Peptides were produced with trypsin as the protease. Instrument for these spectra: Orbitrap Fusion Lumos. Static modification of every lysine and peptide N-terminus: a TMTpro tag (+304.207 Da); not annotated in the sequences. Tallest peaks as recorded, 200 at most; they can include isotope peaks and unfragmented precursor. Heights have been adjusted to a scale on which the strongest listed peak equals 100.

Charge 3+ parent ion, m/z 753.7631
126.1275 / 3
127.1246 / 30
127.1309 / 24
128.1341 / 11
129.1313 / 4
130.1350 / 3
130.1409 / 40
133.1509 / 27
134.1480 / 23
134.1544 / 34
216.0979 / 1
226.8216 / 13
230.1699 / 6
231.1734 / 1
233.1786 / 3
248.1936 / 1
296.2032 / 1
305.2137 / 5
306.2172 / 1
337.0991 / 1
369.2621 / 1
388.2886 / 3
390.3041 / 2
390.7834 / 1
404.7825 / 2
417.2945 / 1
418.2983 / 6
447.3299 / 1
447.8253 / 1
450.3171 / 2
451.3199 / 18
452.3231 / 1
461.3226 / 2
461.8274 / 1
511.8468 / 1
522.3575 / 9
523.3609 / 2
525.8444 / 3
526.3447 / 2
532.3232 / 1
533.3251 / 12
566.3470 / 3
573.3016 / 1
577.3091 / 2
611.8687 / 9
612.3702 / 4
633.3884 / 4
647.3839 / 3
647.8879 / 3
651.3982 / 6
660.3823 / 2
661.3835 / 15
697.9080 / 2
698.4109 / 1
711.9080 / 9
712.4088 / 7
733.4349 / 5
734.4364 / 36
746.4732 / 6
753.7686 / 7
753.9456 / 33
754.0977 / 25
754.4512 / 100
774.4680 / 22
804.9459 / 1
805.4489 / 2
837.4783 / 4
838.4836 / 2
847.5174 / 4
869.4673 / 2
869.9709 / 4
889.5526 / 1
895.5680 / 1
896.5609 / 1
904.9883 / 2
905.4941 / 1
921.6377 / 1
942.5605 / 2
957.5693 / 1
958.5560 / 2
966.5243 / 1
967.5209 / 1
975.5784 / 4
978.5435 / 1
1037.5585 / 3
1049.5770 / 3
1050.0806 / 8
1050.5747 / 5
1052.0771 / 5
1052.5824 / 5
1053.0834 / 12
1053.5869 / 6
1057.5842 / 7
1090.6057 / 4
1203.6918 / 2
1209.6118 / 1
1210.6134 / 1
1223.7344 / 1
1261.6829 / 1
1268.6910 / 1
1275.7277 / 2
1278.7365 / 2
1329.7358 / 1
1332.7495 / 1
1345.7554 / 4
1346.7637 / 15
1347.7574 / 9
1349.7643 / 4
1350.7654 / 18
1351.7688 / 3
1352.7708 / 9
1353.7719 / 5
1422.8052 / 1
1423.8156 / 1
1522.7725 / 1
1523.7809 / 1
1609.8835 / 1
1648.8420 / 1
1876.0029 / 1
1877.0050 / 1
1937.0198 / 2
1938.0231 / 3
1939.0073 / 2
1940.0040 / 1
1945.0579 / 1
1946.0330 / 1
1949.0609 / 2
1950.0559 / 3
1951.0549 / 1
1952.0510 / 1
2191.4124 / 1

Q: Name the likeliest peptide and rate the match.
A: KALEGDAEWEAK
Match probability: 99%

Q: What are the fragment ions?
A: reporter at 126.1275; reporter at 127.1246; reporter at 127.1309; reporter at 128.1341; reporter at 129.1313; reporter at 130.1350; reporter at 130.1409; reporter at 133.1509; reporter at 134.1480; reporter at 134.1544; intact tag at 305.2137; intact tag isotope at 306.2172; b1²⁺ at 369.2621; b2²⁺ at 404.7825; y1 at 451.3199; y1 isotope at 452.3231; b3²⁺ at 461.3226; b3²⁺ isotope at 461.8274; y2 at 522.3575; y2 isotope at 523.3609; b4²⁺ at 525.8444; b4²⁺ isotope at 526.3447; b6²⁺ at 611.8687; b6²⁺ isotope at 612.3702; y3-H2O at 633.3884; b7²⁺ at 647.3839; b7²⁺ isotope at 647.8879; y3 at 651.3982; b8²⁺ at 711.9080; b8²⁺ isotope at 712.4088; parent³⁺ at 753.7686; b9²⁺ at 804.9459; b9²⁺ isotope at 805.4489; y4 at 837.4783; y4 isotope at 838.4836; b10²⁺ at 869.4673; b11²⁺ at 904.9883; b11²⁺ isotope at 905.4941; b3 at 921.6377; y5 at 966.5243; y5 isotope at 967.5209; y6 at 1037.5585; y8 at 1209.6118; y8 isotope at 1210.6134; b8 at 1422.8052; b8 isotope at 1423.8156; y11 at 1522.7725; y11 isotope at 1523.7809

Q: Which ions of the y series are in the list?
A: y1, y2, y3, y4, y5, y6, y8 and y11.

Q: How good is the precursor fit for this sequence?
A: Calculated m/z 753.7649 implies an error of -2.4 ppm.

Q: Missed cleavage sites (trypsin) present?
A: 1, on the C-terminal side of K1.